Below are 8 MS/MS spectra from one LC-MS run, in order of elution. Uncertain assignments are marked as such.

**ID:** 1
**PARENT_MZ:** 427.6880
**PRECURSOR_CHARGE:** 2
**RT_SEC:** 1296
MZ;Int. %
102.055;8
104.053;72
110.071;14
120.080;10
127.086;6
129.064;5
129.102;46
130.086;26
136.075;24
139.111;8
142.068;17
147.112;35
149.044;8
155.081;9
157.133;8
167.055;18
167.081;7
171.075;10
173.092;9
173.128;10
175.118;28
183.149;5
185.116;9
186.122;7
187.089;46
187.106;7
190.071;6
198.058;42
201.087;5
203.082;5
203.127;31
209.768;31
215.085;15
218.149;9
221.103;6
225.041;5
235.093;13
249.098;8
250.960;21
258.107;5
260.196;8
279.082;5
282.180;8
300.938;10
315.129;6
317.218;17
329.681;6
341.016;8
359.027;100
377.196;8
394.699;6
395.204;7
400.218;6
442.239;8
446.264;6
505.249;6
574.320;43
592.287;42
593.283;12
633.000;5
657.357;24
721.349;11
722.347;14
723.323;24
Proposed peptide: MMSQAMR (confidence 0.85); alternatively anything else (confidence 0.15)
Peak labels: imm(M) = 104.053; y5 = 592.287; y1 = 175.118; y6 = 723.323; a2 = 235.093; y3 = 377.196; y4 = 505.249

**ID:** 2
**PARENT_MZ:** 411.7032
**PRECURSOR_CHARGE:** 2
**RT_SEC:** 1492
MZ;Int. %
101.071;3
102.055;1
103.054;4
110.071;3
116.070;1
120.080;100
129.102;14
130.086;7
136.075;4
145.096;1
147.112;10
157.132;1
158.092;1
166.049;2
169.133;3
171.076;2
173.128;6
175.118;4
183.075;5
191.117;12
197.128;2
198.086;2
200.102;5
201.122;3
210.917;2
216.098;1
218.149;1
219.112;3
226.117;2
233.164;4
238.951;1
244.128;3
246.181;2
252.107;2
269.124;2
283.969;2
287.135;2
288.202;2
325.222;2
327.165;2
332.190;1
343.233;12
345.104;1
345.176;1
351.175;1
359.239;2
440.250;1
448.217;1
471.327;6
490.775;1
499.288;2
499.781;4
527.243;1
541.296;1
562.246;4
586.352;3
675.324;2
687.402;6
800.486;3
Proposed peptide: FLDDNAK (confidence 0.75); alternatively anything else (confidence 0.25)
Peak labels: imm(F) = 120.080; y1-H2O = 129.102; y1 = 147.112; y1-NH3 = 130.086; a2 = 233.164; y5 = 562.246; y2-NH3 = 201.122; y6 = 675.324; int DDN = 345.104; y2 = 218.149; y3 = 332.190
Probable second peptide in the scan: FAQSLTDKPVK [z=3] - b2 = 219.112; y2 = 246.181; y3 = 343.233; y4 = 471.327; y5 = 586.352; y6 = 687.402; y7 = 800.486

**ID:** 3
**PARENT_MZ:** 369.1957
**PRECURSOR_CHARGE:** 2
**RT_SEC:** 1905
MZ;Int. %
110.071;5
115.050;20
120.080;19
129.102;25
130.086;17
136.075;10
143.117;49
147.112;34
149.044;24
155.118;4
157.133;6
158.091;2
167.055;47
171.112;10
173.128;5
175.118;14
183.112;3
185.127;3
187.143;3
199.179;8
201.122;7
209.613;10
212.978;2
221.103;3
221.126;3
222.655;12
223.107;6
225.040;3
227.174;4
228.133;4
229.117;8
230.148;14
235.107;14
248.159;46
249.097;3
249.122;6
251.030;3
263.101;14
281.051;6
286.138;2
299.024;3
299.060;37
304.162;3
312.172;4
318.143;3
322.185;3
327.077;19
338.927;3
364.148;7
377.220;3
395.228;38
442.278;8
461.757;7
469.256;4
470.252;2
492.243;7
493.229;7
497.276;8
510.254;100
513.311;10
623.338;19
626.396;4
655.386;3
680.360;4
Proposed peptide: GGLSFEK (confidence 0.55); alternatively anything else (confidence 0.45)
Peak labels: y4 = 510.254; y1 = 147.112; y1-H2O = 129.102; b2 = 115.050; y5 = 623.338; imm(F) = 120.080; y1-NH3 = 130.086; y4-H2O = 492.243; int SFE = 364.148; y4-NH3 = 493.229; y6 = 680.360; y5^2 = 312.172; b3 = 228.133

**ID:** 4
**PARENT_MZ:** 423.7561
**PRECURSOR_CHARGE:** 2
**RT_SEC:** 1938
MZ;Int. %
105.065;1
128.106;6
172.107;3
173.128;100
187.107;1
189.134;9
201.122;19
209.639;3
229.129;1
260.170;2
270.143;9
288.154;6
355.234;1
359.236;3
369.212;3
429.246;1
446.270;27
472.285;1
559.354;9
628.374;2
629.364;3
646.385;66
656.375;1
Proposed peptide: unknown

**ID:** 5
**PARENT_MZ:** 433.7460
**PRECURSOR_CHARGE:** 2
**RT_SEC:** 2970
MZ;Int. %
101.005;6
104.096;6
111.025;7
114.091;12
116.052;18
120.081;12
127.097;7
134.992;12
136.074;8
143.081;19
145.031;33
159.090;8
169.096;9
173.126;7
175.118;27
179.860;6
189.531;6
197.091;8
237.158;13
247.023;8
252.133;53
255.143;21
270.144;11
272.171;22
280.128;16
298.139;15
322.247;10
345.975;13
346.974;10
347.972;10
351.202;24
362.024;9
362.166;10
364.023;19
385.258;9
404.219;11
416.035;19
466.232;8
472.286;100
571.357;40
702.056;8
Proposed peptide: LSGHSLPR (confidence 0.65); alternatively anything else (confidence 0.35)
Peak labels: y4 = 472.286; y1 = 175.118; y2 = 272.171; y2-NH3 = 255.143; y3 = 385.258; a2 = 173.126

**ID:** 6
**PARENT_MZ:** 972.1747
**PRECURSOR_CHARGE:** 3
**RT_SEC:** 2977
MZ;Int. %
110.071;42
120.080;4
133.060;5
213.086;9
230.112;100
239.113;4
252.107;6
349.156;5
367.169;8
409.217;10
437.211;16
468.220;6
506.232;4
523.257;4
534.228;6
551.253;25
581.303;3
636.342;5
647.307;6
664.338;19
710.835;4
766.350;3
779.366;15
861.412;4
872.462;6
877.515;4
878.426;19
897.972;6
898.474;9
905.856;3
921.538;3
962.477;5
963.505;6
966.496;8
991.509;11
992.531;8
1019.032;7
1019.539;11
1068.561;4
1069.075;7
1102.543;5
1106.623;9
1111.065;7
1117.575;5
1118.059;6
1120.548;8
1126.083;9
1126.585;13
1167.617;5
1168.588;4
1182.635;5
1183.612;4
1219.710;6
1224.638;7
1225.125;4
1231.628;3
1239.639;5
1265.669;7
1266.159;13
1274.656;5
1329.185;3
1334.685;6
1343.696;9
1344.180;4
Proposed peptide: no reliable match

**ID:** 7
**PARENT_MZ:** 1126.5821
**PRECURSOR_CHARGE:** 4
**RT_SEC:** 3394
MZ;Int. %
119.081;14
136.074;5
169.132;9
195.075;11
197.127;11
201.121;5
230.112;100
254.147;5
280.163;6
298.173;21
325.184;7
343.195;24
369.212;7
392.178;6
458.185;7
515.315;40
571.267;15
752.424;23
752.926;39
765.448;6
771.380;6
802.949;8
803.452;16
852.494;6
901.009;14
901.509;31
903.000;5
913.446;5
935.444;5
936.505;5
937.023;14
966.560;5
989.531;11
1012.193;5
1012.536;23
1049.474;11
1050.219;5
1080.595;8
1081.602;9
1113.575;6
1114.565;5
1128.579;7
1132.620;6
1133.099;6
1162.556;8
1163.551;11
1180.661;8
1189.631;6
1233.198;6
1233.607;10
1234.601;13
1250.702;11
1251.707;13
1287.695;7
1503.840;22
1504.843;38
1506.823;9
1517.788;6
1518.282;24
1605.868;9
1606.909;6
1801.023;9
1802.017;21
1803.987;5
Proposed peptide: no reliable match
Some peaks fit a peptide that may have been co-isolated: TQLPSGSELSLYDIAPVTPGVAVDLSHIPTAVK [z=3] - b2 = 230.112; b3 = 343.195; y5 = 515.315; y8 = 852.494; b11 = 1113.575; y12 = 1250.702; y18 = 1801.023

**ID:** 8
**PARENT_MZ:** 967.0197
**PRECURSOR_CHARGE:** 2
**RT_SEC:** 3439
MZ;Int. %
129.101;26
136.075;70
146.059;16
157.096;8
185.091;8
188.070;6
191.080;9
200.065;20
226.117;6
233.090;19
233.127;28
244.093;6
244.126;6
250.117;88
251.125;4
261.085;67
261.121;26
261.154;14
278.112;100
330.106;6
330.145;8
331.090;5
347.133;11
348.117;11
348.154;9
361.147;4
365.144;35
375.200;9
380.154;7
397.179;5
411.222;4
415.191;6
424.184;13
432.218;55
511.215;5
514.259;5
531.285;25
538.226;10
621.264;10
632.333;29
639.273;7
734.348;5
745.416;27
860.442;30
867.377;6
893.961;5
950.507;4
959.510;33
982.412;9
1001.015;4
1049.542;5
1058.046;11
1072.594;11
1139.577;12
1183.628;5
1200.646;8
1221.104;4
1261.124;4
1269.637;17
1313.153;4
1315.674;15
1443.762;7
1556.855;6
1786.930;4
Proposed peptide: unassigned

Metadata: Enzyme used for proteolysis: trypsin. For these measurements the instrument was Q Exactive HF-X.